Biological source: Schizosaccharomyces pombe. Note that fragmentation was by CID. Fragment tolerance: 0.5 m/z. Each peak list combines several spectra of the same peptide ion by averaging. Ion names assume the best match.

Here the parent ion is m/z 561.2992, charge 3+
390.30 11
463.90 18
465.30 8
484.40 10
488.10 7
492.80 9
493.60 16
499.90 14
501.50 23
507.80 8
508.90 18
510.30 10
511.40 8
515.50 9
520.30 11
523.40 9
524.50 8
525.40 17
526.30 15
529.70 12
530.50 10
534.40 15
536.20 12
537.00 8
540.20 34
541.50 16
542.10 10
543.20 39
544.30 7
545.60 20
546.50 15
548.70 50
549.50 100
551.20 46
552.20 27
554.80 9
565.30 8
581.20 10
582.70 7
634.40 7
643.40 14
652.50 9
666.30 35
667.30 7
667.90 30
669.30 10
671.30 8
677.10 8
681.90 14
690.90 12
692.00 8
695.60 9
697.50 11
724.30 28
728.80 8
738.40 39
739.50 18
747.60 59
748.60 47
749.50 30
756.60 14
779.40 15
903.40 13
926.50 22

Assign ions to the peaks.
y5+ (565.30), y6+ +T (666.30), y7+ +L (779.40), y8+ +F (926.50), y8++ (463.90), y9++ +L (520.30), y13++ (690.90), y14++ +L (747.60), b7+ (643.40), b9+ +LF (903.40), b10++ +L (508.90), y6+ 13C (667.30)

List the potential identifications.
STLGGNILFLTGM[Oxidation]VDK [0.99]

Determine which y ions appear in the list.
y5, y6, y7, y8, y9, y13 and y14.

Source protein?
Eukaryotic peptide chain release factor GTP-binding subunit (sup35, O74718), residues 252 to 267.

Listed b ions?
b7, b9 and b10.

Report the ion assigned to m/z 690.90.
The annotation at m/z 690.90 is y13++, which stands for the last 13 residues (GGNILFLTGMVDK), charge 2+.